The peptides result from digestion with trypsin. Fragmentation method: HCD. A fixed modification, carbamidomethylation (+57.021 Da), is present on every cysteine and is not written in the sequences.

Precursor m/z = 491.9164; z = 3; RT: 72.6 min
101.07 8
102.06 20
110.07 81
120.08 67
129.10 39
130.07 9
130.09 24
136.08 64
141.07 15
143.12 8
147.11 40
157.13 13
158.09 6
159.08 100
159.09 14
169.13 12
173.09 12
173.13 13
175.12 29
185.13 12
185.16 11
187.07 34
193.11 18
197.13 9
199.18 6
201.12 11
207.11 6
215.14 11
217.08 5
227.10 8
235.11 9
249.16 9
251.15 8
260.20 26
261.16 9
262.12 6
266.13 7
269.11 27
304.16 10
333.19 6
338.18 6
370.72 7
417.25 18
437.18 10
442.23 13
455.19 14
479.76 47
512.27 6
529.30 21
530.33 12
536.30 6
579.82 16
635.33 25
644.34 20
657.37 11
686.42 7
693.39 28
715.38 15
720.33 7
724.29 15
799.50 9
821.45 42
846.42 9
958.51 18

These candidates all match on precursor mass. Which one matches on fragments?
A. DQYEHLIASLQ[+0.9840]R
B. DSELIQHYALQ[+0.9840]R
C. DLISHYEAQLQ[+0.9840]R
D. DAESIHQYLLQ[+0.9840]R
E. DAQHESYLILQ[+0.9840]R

Answer: D (DAESIHQYLLQ[+0.9840]R).

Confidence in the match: 99%
Matched peaks: 159.08 -> a2, 110.07 -> imm H, 136.08 -> imm Y, 479.76 -> y7^2+, 821.45 -> y6, 187.07 -> b2, 175.12 -> y1, 693.39 -> y5, 635.33 -> y10-18^2+, 102.06 -> imm E, 644.34 -> y10^2+, 417.25 -> y3, 958.51 -> y7, 579.82 -> y9^2+, 173.13 -> int SI-28, 530.33 -> y4, 201.12 -> int SI, 304.16 -> y2, 101.07 -> imm Q, 251.15 -> int IH, 266.13 -> int HQ, 536.30 -> y8^2+, 158.09 -> y1-17, 338.18 -> int SIH, 217.08 -> int ES